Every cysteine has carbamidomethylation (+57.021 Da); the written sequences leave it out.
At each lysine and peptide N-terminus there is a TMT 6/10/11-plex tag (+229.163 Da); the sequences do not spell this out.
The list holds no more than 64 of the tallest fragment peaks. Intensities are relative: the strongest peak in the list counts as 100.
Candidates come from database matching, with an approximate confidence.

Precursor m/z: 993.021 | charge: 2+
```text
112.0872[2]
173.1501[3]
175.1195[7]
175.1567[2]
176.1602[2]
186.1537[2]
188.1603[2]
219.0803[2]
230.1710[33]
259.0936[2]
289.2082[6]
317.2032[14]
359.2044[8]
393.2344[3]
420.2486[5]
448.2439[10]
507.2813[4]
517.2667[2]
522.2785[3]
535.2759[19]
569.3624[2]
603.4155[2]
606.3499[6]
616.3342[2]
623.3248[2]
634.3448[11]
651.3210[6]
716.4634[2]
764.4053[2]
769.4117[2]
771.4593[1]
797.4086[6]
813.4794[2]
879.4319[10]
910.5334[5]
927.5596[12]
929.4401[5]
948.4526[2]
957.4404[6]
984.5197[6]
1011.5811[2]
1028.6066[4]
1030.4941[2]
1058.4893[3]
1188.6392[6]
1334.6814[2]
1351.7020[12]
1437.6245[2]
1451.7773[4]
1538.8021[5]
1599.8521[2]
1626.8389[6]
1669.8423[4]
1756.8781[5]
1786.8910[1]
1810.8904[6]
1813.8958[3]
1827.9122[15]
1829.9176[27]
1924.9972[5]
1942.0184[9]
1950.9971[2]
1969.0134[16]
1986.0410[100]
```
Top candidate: SMSVYCTPNKPSR
Conf.: 99%
Not ruled out: none found
PTMs: only the fixed ones; Monoisotopic mass: 1984.0276 Da; Intensity explained: 46%; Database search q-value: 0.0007; Protein: Sarcoplasmic/endoplasmic reticulum calcium ATPase 2 (ATP2A2, P16615); Location: 493-505; Taxon: Homo sapiens
Interpreted peaks: 112.0872: R-NH3 immonium, 175.1195: y(1), 230.1710: tag ion, 289.2082: a(1), 317.2032: b(1), 359.2044: y(3), 420.2486: a(2), 448.2439: b(2), 507.2813: a(3), 517.2667: b(3)-H2O, 535.2759: b(3), 569.3624: PNK internal, 606.3499: a(4), 616.3342: b(4)-H2O, 634.3448: b(4), 716.4634: y(4), 769.4117: y(11)²⁺, 797.4086: b(5), 813.4794: y(5)-NH3, 910.5334: y(6)-NH3, 927.5596: y(6), 929.4401: a(6), 957.4404: b(6), 984.5197: precursor-NH3²⁺, 1011.5811: y(7)-NH3, 1028.6066: y(7), 1030.4941: a(7), 1058.4893: b(7), 1188.6392: y(8), 1334.6814: y(9)-NH3, 1351.7020: y(9), 1626.8389: b(10)

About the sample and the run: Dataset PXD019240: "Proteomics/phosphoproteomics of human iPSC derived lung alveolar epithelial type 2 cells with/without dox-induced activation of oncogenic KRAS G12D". Species of origin: Homo sapiens. Sample conditions: strain: iPSC line with NKX2-1 GFP and SFTPC tdTomato reporters; material: iPSC-derived alveolar epithelial type 2 cells; genotype: doxycycline-inducible KRAS G12D in AAVS1; extract: whole proteome; tmt mix: doxycycline vs vehicle. Protease used: trypsin. Acquisition instrument: Q Exactive HF-X. Multiply charged fragments may be listed at their singly charged m/z, since the data were charge-deconvoluted.